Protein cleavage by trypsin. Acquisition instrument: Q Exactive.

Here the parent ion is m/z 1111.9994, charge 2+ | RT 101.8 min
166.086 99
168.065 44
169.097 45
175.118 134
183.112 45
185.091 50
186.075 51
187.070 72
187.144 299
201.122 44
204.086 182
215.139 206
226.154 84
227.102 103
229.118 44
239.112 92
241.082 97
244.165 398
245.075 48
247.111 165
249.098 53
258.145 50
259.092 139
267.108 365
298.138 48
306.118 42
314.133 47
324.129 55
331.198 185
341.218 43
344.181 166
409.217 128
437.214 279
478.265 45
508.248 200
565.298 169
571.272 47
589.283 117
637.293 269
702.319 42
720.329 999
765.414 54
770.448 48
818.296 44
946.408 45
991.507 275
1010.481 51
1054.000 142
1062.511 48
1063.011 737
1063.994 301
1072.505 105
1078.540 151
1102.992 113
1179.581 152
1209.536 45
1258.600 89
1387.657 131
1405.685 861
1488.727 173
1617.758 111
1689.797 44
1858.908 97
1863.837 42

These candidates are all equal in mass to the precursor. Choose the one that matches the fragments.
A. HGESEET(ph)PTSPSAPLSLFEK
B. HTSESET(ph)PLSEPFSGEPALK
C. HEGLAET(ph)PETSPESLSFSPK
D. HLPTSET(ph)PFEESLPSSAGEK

Answer: C (HEGLAET(ph)PETSPESLSFSPK). The counts of b and y ions that match are 1 for A, 1 for B, 14 for C and 0 for D.

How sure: confident, 99%
Annotated peaks: 244.17 y2 +PK, 331.20 y3 +S, 478.27 y4 +F, 565.30 y5 +S, 765.41 y7 +SL, 991.51 y9 +PE, 1078.54 y10 +S, 1179.58 y11 +T, 1405.69 y13 +PE, 267.11 b2 +HE, 324.13 b3 +G, 437.21 b4 +L, 508.25 b5 +A, 637.29 b6 +E, 226.15 y2-H2O, 1387.66 y13-H2O, 1488.73 y14-H3PO4, 1617.76 y15-H3PO4, 1858.91 y18-H3PO4, 249.10 b2-H2O, 306.12 b3-H2O, 720.33 b7-H3PO4, 239.11 a2, 409.22 a4, 1063.01 precursor-H3PO4 2+, 1102.99 precursor-H2O 2+, 183.11 internal SL-H2O, 185.09 internal SP, 187.07 internal EG, 201.12 internal SL, 227.10 internal PE, 314.13 internal SPE